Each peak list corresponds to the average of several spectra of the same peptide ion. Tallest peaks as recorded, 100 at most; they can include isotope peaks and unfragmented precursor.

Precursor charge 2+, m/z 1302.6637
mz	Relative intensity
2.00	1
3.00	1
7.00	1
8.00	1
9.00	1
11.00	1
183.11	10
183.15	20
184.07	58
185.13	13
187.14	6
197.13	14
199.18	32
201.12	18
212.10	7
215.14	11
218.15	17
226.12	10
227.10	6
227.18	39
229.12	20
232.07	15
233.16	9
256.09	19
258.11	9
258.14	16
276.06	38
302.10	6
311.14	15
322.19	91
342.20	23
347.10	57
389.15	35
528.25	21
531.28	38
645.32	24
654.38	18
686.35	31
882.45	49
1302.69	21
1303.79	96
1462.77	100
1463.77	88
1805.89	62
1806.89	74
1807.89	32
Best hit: IIAC(+57.02)DLLPMDPIVGVDFLQGDFR (prob. 0.90)
Share of listed intensity explained: 64%
Bond coverage: 6 of 22
From protein: Ribosomal RNA large subunit methyltransferase E (rlmE, P0C0R7)
Protein positions: 79-101
Stretches of unproven order: A3-L6, P8-D10, P11-D16, F17-D21, F22-R23
Explained peaks: internal IA (185.13) | a(2) (199.18) | internal DL-CO (201.12) | b(2) (227.18) | internal DL (229.12) | internal AC(+57.02) (232.07) | internal C(+57.02)D (276.06) | y(2) (322.19) | internal DLL (342.20) | internal AC(+57.02)D (347.10) | internal C(+57.02)DL (389.15) | b(6) (686.35) | y(7) (882.45) | y(13) (1462.77) | y(13) iso1 (1463.77) | y(16) (1805.89) | y(16) iso1 (1806.89) | y(16) iso2 (1807.89)

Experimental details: Derived from Escherichia coli. Acquired with HCD fragmentation.